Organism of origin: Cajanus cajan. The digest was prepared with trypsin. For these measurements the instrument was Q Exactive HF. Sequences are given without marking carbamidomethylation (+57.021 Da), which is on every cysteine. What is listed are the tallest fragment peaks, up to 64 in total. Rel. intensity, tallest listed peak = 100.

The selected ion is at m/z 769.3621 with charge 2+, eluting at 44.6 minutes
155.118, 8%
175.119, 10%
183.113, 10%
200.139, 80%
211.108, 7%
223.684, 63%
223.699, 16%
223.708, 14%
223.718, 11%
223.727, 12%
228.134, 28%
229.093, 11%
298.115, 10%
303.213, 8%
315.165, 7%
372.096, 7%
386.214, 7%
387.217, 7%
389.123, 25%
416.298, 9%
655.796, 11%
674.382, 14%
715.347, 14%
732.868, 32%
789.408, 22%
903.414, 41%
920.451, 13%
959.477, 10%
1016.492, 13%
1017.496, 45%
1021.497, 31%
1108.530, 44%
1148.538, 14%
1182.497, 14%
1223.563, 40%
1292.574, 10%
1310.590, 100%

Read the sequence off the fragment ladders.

In neutral form, the 2+ precursor at m/z 769.3621 has a mass of 1536.710 Da.

We read the y series from the C-terminus, starting from water plus a proton (19.018):
y2 303.213: +284.195 = tentatively K + R, order unknown
y3 416.298: +113.085 = L/I
y5 674.382: +258.084 = maybe E + E
y6 789.408: +115.026 = D
y7 920.451: +131.043 = M
y8 1021.497: +101.046 = T
y9 1108.530: +87.033 = S
y10 1223.563: +115.033 = D
y11 1310.590: +87.027 = S
The gap from the last y ion to the whole peptide (MH+) is 227.13, which corresponds to tentatively A + R, or L/I + N, or Q + V, order unknown

Take a proton (1.007) as the start and read the b series from the N-terminus:
b2 228.134: +227.127 = tentatively A + R, or L/I + N, or Q + V, order unknown
b3 315.165: +87.031 = S

These singly charged ions give only part of the sequence: [227.127]SDSTMD[258.084]L[284.195]. L is written for L/I.

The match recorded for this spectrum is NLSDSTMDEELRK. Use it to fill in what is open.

227.127 Da is NL, whose residues add up to 227.127.
258.084 Da is EE, whose residues add up to 258.085.
284.195 Da is RK, whose residues add up to 284.196.
Its calculated mass is 1536.709 Da, and the precursor gives 1536.710.

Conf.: very strong, 99%
Fragment annotation:
- y11, 1310.590
- a2, 200.139
- y9, 1108.530
- y7-NH3, 903.414
- y10, 1223.563
- y8, 1021.497
- b2, 228.134
- y6, 789.408
- y5, 674.382
- y7, 920.451
- y11²⁺, 655.796
- y11-H2O, 1292.574
- y3, 416.298
- y2, 303.213
- b2-NH3, 211.108
- b3, 315.165